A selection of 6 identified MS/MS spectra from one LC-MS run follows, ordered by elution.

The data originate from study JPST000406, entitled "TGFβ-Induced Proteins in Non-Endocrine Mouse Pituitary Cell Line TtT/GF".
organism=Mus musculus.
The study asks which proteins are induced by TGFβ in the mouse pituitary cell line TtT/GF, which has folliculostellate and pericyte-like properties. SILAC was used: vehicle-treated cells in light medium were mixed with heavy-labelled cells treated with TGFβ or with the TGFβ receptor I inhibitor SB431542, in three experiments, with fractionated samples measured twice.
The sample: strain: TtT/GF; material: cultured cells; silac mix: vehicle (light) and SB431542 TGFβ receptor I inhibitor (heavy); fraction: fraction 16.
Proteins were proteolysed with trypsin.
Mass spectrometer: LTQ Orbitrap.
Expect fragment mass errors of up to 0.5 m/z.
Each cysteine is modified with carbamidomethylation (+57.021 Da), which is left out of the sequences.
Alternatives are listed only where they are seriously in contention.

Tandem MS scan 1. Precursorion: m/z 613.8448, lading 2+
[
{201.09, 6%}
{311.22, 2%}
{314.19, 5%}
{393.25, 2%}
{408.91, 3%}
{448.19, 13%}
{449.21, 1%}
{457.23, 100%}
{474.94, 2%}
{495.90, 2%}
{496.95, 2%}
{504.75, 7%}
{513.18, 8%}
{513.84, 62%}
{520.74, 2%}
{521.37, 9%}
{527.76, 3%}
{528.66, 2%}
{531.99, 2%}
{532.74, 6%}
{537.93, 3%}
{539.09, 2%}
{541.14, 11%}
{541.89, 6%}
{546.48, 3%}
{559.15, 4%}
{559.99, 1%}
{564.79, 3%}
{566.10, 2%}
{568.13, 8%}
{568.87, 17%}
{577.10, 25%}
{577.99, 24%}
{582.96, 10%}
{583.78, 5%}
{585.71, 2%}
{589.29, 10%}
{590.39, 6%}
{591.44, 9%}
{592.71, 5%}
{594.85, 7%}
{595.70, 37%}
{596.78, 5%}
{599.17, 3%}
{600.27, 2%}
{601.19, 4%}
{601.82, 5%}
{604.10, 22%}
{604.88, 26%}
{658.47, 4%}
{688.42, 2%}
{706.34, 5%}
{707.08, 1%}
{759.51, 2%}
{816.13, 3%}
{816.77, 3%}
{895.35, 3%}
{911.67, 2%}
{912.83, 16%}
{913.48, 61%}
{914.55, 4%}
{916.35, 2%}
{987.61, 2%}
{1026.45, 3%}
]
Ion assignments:
311.22 y3 +ASK[+6.0201]
521.37 y5 +PL
658.47 y6 +H
408.91 y8^2 +GT
913.48 y9 +P
457.23 y9^2
513.84 y10^2 +L
201.09 b2 +AE
314.19 b3 +L
706.34 b7
916.35 b9 +PL
987.61 b10 +A
448.19 y9-H2O^2
393.25 b4-H2O
604.88 parent-H2O^2
914.55 y9 13C
Likeliest peptide: AELPGTHPLASK[+6.0201]
Conf.: 99%
Also possible: n/a
Modified residues: a heavy SILAC label on K12
Backbone bonds with an ion: 7 of 11

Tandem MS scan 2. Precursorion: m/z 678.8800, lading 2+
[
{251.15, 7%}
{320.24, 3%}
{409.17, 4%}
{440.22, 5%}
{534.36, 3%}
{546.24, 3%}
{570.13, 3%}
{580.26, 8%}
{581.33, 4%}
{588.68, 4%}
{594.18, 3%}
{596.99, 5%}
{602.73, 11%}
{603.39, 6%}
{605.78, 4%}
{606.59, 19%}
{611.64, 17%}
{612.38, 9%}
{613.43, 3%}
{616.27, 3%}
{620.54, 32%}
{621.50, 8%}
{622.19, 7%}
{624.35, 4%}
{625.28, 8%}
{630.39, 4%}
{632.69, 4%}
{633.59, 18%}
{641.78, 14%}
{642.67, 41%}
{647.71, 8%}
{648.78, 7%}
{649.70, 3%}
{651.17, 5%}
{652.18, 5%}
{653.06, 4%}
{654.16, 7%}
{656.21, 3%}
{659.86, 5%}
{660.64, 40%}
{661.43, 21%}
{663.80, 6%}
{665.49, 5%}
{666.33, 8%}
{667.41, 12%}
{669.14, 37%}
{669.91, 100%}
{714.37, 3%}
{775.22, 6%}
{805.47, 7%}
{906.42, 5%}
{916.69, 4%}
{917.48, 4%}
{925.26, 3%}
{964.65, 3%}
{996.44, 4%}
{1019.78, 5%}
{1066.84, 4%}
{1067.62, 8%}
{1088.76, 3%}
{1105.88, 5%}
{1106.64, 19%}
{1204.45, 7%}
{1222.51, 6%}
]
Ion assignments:
440.22 y4
805.47 y7 +HLD
906.42 y8 +T
1106.64 y10 +SL
251.15 b2 +IH
917.48 b8
602.73 b11^2 +SVT
1088.76 y10-H2O
320.24 b3-H2O
534.36 b5-H2O
669.91 parent-H2O^2
Likeliest peptide: IHSLTHLDSVTK[+6.0201]
Conf.: 99%
Also possible: n/a
Modified residues: a heavy SILAC label on K12
Backbone bonds with an ion: 5 of 11

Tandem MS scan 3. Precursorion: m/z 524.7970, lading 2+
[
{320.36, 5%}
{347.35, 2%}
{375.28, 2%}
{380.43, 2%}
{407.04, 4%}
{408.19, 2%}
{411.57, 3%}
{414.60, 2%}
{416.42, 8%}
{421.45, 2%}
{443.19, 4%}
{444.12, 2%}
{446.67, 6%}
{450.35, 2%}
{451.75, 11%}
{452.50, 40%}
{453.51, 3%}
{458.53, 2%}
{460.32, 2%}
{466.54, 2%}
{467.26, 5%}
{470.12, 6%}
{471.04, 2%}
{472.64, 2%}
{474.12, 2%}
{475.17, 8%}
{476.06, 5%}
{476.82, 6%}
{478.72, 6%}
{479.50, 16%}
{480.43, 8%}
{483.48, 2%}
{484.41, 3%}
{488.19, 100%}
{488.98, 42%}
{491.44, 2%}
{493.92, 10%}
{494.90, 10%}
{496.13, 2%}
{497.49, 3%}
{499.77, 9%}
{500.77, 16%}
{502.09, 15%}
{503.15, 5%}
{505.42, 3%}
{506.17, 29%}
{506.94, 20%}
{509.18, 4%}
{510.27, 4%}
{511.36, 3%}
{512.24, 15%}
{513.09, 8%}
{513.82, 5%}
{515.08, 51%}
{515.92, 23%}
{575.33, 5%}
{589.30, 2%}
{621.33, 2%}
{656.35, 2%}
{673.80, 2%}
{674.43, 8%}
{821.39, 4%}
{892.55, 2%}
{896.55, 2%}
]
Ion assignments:
460.32 y4
575.33 y5 +D
674.43 y6 +V
821.39 y7 +F
375.28 b4
589.30 b6 +VD
896.55 b9 +AVH
Likeliest peptide: VGAFVDAVHK[+6.0201]
Conf.: 90%
Also possible: n/a
Modified residues: a heavy SILAC label on K10
Backbone bonds with an ion: 5 of 9

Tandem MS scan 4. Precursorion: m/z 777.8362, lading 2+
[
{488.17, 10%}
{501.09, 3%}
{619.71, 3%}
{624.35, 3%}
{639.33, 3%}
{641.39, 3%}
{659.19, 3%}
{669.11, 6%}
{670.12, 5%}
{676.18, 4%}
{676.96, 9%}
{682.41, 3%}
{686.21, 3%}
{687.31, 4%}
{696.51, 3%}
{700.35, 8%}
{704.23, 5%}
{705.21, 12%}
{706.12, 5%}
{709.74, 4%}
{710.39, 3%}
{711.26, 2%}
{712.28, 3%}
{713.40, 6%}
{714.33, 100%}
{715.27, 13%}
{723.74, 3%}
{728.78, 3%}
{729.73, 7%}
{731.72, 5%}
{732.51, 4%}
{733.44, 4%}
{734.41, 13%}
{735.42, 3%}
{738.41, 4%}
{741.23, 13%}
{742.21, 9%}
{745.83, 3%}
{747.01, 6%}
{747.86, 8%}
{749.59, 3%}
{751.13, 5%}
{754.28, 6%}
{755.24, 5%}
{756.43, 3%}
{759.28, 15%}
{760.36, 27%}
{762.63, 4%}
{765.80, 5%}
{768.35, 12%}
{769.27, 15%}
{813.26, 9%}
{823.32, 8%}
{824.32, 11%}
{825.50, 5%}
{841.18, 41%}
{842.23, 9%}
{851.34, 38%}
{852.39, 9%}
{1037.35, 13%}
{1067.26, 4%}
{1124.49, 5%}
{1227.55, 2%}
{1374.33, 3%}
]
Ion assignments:
488.17 y3 +CFR[+6.0201]
714.33 y5 +PE
851.34 y6 +H
1037.35 y7 +W
1124.49 y8 +S
676.96 y10^2 +NN
704.23 b6
841.18 b7 +H
1067.26 b9 +PE
1227.55 b10 +C
1374.33 b11 +F
501.09 b5-NH3
686.21 b6-H2O
687.31 b6-NH3
823.32 b7-H2O
824.32 b7-NH3
813.26 a7
715.27 y5 13C
825.50 b7-NH3 13C
842.23 b7 13C
852.39 y6 13C
Likeliest peptide: AMNNSWHPECFR[+6.0201]
Conf.: 99%
Also possible: n/a
Modified residues: a heavy SILAC label on R12
Backbone bonds with an ion: 8 of 11

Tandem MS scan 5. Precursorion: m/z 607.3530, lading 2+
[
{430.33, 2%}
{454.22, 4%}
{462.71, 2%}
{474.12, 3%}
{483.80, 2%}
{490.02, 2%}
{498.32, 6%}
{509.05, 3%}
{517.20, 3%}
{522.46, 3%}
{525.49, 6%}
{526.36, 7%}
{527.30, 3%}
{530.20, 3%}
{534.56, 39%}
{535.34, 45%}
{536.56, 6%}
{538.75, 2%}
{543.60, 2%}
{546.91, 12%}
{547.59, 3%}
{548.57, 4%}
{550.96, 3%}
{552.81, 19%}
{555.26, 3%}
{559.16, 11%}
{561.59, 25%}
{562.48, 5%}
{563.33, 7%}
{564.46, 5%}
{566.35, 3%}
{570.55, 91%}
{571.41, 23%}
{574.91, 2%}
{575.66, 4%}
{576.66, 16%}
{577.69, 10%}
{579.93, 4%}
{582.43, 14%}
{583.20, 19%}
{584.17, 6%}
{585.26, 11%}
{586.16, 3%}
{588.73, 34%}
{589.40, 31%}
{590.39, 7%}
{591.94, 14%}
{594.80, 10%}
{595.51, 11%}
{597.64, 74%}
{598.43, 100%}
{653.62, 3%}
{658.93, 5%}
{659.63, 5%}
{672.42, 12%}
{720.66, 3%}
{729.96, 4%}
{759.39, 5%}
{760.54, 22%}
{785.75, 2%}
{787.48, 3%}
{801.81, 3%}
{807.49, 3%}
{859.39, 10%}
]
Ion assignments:
522.46 y4
760.54 y6 +TH
859.39 y7 +V
535.34 y9^2 +PL
454.22 b5
555.26 b6 +T
807.49 b8 +HD
598.43 parent-H2O^2
Likeliest peptide: GSPLVTHDLLR[+6.0201]
Conf.: 95%
Also possible: n/a
Modified residues: a heavy SILAC label on R11
Backbone bonds with an ion: 6 of 10

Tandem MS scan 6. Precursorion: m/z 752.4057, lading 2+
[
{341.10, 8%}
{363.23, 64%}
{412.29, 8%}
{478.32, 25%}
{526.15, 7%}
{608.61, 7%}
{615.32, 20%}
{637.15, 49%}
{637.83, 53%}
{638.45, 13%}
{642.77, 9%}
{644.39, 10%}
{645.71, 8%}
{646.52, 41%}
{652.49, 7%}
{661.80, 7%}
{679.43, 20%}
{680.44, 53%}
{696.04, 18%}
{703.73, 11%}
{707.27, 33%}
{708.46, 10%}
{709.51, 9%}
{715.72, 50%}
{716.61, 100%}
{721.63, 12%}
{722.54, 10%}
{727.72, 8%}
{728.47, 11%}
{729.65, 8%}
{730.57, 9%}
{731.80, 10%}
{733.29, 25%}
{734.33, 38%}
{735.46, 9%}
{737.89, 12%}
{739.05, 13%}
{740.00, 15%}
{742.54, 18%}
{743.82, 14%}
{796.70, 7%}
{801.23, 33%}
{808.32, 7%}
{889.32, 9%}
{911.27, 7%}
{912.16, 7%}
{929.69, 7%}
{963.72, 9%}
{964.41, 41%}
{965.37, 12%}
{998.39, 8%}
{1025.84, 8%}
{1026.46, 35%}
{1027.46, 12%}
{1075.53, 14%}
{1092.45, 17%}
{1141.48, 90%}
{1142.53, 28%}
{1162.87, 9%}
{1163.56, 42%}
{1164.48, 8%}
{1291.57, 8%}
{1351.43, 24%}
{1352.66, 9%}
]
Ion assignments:
363.23 y3 +PIK[+6.0201]
478.32 y4 +D
615.32 y5 +H
801.23 y6 +W
964.41 y7 +Y
1092.45 y8 +Q
1163.56 y9 +A
1291.57 y10 +Q
646.52 y10^2
696.04 y11^2 +V
341.10 b3 +LVQ
412.29 b4 +A
889.32 b7 +QYW
1026.46 b8 +H
1141.48 b9 +D
1075.53 y8-NH3
998.39 a8
965.37 y7 13C
1027.46 b8 13C
1142.53 b9 13C
1164.48 y9 13C
Likeliest peptide: LVQAQYWHDPIK[+6.0201]
Conf.: 99%
Also possible: n/a
Modified residues: a heavy SILAC label on K12
Backbone bonds with an ion: 9 of 11